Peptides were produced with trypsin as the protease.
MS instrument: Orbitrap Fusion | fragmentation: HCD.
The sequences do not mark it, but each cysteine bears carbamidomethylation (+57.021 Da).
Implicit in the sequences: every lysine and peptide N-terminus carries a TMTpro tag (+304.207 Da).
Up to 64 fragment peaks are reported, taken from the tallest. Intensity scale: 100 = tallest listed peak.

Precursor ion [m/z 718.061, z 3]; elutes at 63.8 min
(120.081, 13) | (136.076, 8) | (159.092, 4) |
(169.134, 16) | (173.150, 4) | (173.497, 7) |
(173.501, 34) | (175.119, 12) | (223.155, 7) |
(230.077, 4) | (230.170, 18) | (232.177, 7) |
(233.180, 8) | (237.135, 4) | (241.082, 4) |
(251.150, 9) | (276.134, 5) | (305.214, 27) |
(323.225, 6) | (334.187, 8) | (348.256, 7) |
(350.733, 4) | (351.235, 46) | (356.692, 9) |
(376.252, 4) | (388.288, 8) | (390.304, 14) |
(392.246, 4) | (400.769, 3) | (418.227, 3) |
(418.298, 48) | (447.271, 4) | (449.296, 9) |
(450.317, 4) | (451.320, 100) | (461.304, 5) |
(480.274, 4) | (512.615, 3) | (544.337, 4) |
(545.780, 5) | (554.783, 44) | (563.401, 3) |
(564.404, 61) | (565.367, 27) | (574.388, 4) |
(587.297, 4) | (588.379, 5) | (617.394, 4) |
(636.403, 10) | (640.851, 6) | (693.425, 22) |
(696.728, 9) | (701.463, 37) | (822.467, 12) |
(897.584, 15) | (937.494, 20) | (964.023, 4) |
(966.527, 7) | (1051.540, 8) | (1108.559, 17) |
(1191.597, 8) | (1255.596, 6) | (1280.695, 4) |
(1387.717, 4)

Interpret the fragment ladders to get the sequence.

The precursor m/z of 718.061 at charge 3+ translates to a neutral mass of 2151.161 Da.

y ladder (C-terminus first), start = water + proton (19.018):
y1 451.320: +432.302 = K(+304.21)
y2 564.404: +113.084 = L/I
y3 701.463: +137.059 = H
y5 897.584: +196.121 = a gap that fits P + V (order open)
Going from the last y ion to the whole peptide (MH+): 1254.58 = an open gap

Reading the b ions from the N-terminus, with a proton (1.007) as the start:
b1 418.298: +417.291 = L/I with the terminal +304.21
b2 565.367: +147.069 = F
b3 693.425: +128.058 = Q
b4 822.467: +129.042 = E
b5 937.494: +115.027 = D
b6 1051.540: +114.046 = N
b7 1108.559: +57.019 = G
b8 1255.596: +147.037 = M(+15.99)

Combined: LFQEDNGM(ox)[196.121]HLK. These steps give only the mass of each gap. Read L as L or I.

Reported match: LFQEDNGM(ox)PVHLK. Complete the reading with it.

The gap of 196.121 is PV, calculated 196.121.
Its calculated mass is 2151.164 Da, and the precursor gives 2151.161.

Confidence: 99%
Peaks accounted for:
* 120.081 = imm(F)
* 223.155 = int HL-CO
* 230.077 = int DN
* 237.135 = int VH
* 251.150 = int HL
* 276.134 = int FQ
* 305.214 = intact tag
* 334.187 = int PVH
* 351.235 = y3 2+
* 390.304 = a1
* 400.769 = y4 2+
* 418.298 = b1
* 447.271 = int PVHL
* 449.296 = y5 2+
* 451.320 = y1
* 564.404 = y2
* 565.367 = b2
* 693.425 = b3
* 696.728 = precursor-CH4SO 3+
* 701.463 = y3
* 822.467 = b4
* 897.584 = y5
* 937.494 = b5
* 1051.540 = b6
* 1108.559 = b7
* 1191.597 = b8-CH4SO
* 1255.596 = b8
* 1387.717 = b10-CH4SO